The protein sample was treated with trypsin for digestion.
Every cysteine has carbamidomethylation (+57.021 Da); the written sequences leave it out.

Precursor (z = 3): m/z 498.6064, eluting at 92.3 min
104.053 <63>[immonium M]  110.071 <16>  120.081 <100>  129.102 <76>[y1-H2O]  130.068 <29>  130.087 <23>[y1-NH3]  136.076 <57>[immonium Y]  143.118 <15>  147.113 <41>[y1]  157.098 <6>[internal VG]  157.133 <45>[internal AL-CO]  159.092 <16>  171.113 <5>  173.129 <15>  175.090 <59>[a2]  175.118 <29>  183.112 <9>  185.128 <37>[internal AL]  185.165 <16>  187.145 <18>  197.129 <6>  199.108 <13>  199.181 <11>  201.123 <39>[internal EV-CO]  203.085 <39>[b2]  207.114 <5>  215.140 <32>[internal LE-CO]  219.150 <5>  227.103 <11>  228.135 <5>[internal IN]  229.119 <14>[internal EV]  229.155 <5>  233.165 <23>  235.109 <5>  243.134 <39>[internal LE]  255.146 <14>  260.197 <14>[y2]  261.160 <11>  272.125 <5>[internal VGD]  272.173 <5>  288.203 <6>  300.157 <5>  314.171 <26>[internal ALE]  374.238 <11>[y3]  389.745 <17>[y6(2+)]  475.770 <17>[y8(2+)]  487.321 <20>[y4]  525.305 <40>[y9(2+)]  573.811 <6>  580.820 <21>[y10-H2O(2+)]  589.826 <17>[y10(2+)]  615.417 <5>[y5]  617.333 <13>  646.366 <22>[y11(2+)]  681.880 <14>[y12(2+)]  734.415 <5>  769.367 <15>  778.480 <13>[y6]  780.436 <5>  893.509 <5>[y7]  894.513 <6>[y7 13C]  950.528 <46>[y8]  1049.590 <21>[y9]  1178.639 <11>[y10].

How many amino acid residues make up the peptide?
13 residues long.

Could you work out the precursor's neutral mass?
1492.797 Da, obtained as 3 × (m/z − 1.00728).

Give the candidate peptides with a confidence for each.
{"MALEVGDYKINLK": "99%"}

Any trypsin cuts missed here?
Uncut after K9; total 1.

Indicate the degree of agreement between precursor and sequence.
The m/z calculates to 498.6059, so the error is +0.9 ppm.

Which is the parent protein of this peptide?
Cadherin-1 (CDH1, P12830, Homo sapiens), residues 656 to 668.

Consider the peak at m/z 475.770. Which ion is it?
The peak at m/z 475.770 is the ion y8(2+), which here means the last 8 residues (GDYKINLK), charge 2+.